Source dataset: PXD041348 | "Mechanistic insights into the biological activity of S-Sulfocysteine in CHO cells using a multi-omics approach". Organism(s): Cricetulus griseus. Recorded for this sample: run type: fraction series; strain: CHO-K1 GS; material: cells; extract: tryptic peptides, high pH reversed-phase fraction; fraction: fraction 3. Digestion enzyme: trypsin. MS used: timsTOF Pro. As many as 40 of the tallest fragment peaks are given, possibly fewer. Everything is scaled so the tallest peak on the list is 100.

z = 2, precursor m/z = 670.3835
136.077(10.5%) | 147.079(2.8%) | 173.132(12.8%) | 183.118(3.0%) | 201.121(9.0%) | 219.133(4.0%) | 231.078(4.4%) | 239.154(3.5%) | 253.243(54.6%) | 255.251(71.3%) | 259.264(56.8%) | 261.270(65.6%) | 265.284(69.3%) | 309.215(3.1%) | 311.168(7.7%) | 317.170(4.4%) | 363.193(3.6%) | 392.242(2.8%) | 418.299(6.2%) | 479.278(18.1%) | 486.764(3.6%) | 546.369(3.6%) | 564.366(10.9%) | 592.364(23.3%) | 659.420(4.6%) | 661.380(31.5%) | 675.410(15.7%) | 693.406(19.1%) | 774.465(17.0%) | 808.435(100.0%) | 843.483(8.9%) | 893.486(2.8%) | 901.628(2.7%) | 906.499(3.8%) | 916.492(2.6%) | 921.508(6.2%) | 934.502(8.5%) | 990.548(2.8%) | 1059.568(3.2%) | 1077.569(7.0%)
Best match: [+304.2071]-SSLTDISSLL (confidence 0.99)
Modifications: a TMTpro tag on the N-terminus
Explained intensity: 36%
Bond coverage: 6 of 9
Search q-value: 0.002
Observed mass: 1338.752 Da
Termini: one end was not made by the enzyme
Explained peaks: 392.242 b1; 479.278 b2; 564.366 a3; 592.364 b3; 661.380 prec-H2O 2+; 675.410 b4-H2O; 693.406 b4; 808.435 b5; 843.483 y8-H2O; 921.508 b6; 990.548 b7-H2O; 1077.569 b8-H2O